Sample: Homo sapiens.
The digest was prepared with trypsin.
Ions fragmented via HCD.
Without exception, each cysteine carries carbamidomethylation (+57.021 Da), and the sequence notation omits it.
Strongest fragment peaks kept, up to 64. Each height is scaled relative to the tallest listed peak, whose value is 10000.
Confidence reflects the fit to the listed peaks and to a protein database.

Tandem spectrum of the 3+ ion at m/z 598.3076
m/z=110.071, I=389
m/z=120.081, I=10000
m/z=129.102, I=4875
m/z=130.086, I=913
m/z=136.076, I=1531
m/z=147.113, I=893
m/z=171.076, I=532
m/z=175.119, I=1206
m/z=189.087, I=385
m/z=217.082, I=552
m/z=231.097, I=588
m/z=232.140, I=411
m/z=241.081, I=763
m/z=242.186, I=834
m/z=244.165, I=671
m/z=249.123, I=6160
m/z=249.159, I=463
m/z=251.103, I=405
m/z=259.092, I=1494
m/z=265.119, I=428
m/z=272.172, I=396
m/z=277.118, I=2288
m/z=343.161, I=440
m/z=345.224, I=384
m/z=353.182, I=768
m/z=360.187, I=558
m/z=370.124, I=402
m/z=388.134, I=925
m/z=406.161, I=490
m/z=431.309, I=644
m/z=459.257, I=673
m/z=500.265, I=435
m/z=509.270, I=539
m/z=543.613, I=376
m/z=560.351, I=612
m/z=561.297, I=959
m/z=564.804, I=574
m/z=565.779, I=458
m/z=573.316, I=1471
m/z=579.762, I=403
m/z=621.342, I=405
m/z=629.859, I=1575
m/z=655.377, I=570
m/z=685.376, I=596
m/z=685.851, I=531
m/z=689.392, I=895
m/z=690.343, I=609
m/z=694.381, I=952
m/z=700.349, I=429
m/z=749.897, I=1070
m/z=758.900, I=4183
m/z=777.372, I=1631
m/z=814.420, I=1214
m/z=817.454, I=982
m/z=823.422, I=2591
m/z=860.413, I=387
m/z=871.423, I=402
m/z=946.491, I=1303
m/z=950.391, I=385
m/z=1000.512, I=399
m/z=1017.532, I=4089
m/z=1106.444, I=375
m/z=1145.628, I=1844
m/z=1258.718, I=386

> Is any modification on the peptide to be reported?
Nope.

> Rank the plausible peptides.
FEEEIKAEQEERKK
Confidence: almost certain

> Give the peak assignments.
y1 147.113, y3 431.309, y4 560.351, y5 689.392, y6 817.454, y7 946.491, y8 1017.532, y8^2 509.270, y9 1145.628, y9^2 573.316, y10 1258.718, y10^2 629.859, y11^2 694.381, y12^2 758.900, y13^2 823.422, b2 277.118, b3 406.161, y1-H2O 129.102, y1-NH3 130.086, y8-NH3 1000.512, y8-H2O^2 500.265, y9-NH3^2 564.804, y10-NH3^2 621.342, y11-H2O^2 685.376, y12-H2O^2 749.897, y13-H2O^2 814.420, a2 249.123, int EE-CO 231.097, int EE-H2O 241.081, int IK 242.186, int EE 259.092, int EEE-H2O 370.124, int EEE 388.134, Imm-F 120.081

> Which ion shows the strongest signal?
That's Imm-F at m/z 120.081, in other words the immonium ion of phenylalanine.